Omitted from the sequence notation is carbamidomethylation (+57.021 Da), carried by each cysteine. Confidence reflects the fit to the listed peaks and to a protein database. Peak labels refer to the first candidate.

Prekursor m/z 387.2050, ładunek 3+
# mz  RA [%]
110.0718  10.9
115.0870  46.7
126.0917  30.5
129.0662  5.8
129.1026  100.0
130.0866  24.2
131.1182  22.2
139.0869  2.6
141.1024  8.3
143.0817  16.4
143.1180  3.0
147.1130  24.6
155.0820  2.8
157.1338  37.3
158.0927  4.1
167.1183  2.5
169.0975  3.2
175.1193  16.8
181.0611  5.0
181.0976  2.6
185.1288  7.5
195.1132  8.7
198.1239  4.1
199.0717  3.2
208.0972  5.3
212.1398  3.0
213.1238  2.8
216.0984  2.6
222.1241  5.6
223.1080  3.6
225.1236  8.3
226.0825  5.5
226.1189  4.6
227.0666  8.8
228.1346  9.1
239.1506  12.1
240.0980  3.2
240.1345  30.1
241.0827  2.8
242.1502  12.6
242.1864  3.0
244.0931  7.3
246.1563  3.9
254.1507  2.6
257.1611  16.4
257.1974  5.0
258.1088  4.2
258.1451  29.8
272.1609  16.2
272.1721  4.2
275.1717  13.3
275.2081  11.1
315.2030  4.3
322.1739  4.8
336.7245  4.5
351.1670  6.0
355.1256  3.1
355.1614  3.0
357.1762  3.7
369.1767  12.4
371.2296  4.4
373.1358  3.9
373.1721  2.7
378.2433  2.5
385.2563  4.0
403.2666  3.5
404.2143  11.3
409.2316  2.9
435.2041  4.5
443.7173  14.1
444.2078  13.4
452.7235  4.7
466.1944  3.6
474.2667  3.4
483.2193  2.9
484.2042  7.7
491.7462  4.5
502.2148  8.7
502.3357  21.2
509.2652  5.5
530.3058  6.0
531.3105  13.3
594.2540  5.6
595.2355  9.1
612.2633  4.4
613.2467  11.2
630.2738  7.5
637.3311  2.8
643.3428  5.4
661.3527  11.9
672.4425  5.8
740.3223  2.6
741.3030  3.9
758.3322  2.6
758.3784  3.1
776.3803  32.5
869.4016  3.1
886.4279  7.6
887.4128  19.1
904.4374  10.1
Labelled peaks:
m/z 147.1130: y(1)
m/z 275.1717: y(2)
m/z 404.2143: y(3)
m/z 661.3527: y(5)
m/z 776.3803: y(6)
m/z 904.4374: y(7)
m/z 452.7235: y(7)^2
m/z 509.2652: y(8)^2
m/z 143.0817: b(2)
m/z 129.1026: y(1)-18
m/z 130.0866: y(1)-17
m/z 257.1611: y(2)-18
m/z 258.1451: y(2)-17
m/z 643.3428: y(5)-18
m/z 322.1739: y(5)-18^2
m/z 886.4279: y(7)-18
m/z 887.4128: y(7)-17
m/z 443.7173: y(7)-18^2
m/z 444.2078: y(7)-17^2
m/z 115.0870: a(2)
m/z 355.1256: internal-QDE-18
m/z 355.1614: internal-DEK-18
m/z 357.1762: internal-LQD
m/z 373.1358: internal-QDE
m/z 373.1721: internal-DEK
m/z 502.2148: internal-DEKE
Top candidate: AALQDEKEQK
Assignment confidence: 99%
Other contenders: nothing close
Chemical formula: C48H82N14O19
Calculated monoisotopic mass: 1158.5881 Da
Share of listed intensity explained: 45%
Neutral mass: 1158.593 Da
Order not shown by the fragments: E6-K7

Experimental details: Organism(s): Mus musculus. Proteolysis was carried out with trypsin. Precursors were fragmented using HCD; instrument: Q Exactive HF.